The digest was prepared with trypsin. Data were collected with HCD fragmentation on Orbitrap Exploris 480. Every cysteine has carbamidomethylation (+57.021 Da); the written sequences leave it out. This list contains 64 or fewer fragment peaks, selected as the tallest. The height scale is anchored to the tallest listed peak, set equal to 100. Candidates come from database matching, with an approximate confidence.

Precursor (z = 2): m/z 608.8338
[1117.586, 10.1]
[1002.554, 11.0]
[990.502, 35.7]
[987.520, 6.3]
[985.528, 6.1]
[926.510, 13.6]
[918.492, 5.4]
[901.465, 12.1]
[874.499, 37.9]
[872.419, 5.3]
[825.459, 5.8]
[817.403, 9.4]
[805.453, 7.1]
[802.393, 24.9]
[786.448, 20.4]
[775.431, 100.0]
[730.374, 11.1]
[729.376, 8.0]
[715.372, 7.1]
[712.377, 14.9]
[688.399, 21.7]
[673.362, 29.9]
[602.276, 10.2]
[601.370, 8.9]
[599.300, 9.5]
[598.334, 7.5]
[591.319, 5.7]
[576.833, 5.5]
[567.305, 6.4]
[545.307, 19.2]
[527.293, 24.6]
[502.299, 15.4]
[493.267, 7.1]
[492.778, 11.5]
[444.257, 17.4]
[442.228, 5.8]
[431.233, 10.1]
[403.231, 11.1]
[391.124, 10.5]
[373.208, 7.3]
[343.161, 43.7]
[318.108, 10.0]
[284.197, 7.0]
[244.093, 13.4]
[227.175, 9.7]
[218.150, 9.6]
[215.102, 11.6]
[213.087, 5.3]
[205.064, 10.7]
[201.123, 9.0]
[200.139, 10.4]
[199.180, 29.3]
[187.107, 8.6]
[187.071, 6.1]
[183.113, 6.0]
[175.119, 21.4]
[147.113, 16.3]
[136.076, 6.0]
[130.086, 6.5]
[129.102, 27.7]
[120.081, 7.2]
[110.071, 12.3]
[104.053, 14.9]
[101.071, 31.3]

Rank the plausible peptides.
VDQVSSVVLDR (99%)

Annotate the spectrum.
[(775.431, "y7"), (343.161, "b3"), (874.499, "y8"), (101.071, "immonium Q"), (688.399, "y6"), (175.119, "y1"), (502.299, "y4"), (215.102, "b2"), (492.778, "y9-H2O^2+"), (403.231, "y3"), (1002.554, "y9"), (1117.586, "y10"), (601.370, "y5"), (187.107, "a2"), (373.208, "VSSV internal"), (493.267, "y9-NH3^2+"), (715.372, "b7"), (985.528, "y9-NH3"), (442.228, "b4")]
Likely also present: LLGM[Oxidation]IQTPATR (2+, m/z 608.84): b2 227.175, b3 284.197, b4 431.233, y4 444.257, y5 545.307, y6 673.362, y7 786.448, y9 990.502